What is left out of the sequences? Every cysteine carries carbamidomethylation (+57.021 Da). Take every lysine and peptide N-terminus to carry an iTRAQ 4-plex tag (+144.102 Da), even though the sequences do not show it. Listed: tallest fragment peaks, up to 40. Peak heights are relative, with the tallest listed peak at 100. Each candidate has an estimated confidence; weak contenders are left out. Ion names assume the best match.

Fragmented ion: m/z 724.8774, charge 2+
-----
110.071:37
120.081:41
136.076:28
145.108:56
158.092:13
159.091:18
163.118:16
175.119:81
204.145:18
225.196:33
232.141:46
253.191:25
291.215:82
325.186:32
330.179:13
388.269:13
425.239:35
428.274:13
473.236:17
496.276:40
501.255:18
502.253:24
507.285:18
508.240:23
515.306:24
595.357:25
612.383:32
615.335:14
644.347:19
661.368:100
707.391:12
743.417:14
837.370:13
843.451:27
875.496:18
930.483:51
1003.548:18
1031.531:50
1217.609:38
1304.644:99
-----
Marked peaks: cleaved tag 145.108, y1-NH3 158.092, imm(W) 159.091, y1 175.119, a1 204.145, b1 232.141, PLN internal 325.186, b3-H2O 501.255, y5-NH3 595.357, y5 612.383, b6 837.370, y7 843.451, y8 930.483, y9 1031.531, y10 1217.609
Proposed peptide: SWTSCAPLNIR (99%)
PTMs: only the fixed ones
Chemical formula: C60[13C]3H101N18[15N]O18S
Precursor mass error: +2.7 ppm
Matched intensity: 40%
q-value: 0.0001
Source protein: Influenza virus NS1A-binding protein homolog (Ivns1abp, Q920Q8)
Location: 491-501
Measured neutral mass: 1447.740 Da

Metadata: Sample source (organism): Mus musculus. Proteins were digested with trypsin. Recorded on Q Exactive.